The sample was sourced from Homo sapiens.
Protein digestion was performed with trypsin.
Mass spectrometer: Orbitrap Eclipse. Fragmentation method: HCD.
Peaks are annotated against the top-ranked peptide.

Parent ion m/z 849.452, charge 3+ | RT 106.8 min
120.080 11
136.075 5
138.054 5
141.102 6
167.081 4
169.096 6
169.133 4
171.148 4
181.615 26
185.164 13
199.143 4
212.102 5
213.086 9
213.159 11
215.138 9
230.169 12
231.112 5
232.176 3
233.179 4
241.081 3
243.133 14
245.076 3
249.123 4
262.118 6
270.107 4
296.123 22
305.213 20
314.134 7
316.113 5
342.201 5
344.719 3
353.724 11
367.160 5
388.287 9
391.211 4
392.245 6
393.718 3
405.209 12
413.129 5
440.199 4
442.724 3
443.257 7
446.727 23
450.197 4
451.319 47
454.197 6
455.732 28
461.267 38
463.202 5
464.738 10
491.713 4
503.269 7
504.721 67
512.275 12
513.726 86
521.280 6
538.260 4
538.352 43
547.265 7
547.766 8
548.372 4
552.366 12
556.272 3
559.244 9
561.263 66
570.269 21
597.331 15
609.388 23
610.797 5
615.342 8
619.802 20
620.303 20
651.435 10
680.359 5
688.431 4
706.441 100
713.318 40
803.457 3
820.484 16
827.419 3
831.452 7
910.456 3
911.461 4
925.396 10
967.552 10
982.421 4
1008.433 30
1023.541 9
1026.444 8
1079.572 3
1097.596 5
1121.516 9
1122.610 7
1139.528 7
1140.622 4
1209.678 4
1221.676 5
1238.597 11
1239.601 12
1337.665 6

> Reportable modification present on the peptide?
Yes, this peptide carries a TMTpro tag on the N-terminus, phosphorylation on S2 and a TMTpro tag on K18.

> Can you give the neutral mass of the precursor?
2545.334 Da [(m/z − 1.00728) × 3].

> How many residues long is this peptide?
Peptide length = 18 residues.

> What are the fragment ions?
m/z 451.319: y1
m/z 538.352: y2
m/z 609.388: y3
m/z 706.441: y4
m/z 353.724: y4++
m/z 820.484: y5
m/z 967.552: y6
m/z 1209.678: y8
m/z 392.245: b1
m/z 559.244: b2
m/z 713.318: b4
m/z 925.396: b6
m/z 1026.444: b7
m/z 1139.528: b8
m/z 1238.597: b9
m/z 1337.665: b10
m/z 688.431: y4-H2O
m/z 344.719: y4-H2O++
m/z 803.457: y5-NH3
m/z 1079.572: y7-NH3
m/z 461.267: b2-H3PO4
m/z 615.342: b4-H3PO4
m/z 827.419: b6-H3PO4
m/z 1008.433: b7-H2O
m/z 1121.516: b8-H2O
m/z 1140.622: b9-H3PO4
m/z 270.107: internal GPD
m/z 296.123: internal PDT-H2O
m/z 314.134: internal PDT
m/z 342.201: internal VLE
m/z 367.160: internal PGPD
m/z 120.080: Imm-F
m/z 305.213: intact tag
m/z 1239.601: b9 isotope

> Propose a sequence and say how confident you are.
[+304.2071]-SS[+79.9663]PGPDTLVVLEFNPASK[+304.2071] 0.99

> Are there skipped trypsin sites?
Missed sites: 0.

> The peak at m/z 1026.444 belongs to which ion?
For m/z 1026.444, the assignment is b7: the first 7 residues (SSPGPDT), charge 1+.

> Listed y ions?
y1, y2, y3, y4, y5, y6 and y8.

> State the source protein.
Katanin-interacting protein (KATNIP, O60303), residues 252 to 269.